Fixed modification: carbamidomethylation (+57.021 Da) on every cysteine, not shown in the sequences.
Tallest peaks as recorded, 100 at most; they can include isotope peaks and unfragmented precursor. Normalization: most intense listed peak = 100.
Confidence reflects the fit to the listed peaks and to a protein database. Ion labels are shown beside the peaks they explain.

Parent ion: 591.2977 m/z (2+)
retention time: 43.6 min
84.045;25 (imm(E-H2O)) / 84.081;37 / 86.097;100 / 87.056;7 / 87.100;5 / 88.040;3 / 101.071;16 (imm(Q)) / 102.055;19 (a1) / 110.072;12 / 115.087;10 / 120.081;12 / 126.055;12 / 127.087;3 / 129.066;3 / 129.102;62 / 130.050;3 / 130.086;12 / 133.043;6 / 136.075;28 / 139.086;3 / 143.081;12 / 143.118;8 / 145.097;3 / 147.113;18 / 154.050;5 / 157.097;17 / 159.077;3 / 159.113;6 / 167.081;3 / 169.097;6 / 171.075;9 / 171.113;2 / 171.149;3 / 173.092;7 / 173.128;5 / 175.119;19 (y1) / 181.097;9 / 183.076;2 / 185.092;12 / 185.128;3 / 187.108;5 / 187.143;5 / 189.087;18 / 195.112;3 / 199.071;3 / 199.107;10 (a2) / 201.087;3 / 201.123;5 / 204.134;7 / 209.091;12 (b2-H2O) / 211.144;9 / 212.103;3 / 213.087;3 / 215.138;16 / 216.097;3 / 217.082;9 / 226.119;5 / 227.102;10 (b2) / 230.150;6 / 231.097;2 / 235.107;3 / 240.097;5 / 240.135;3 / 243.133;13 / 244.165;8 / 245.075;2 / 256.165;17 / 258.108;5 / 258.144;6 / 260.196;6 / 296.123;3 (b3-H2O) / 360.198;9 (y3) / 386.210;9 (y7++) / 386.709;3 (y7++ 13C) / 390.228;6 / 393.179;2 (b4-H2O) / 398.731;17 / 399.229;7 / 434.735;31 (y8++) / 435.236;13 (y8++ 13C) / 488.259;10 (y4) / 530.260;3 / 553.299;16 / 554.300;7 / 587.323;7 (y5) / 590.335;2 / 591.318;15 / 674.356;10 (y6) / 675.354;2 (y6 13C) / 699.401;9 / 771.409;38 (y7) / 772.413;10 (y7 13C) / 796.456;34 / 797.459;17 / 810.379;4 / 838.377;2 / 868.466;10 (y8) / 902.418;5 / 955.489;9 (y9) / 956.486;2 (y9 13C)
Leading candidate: EPSPPSVQGQR
Confidence: 0.99
Formula: C49H80N16O18
Backbone bonds with an ion: 8 of 10
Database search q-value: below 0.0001
Residues the ladder does not order: E1-P2, G9-Q10

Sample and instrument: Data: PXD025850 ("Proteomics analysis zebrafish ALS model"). The material is from Danio rerio. Experimental condition: material: whole larvae; time: 6 days post fertilization. Enzyme: trypsin. Instrument used: Q Exactive.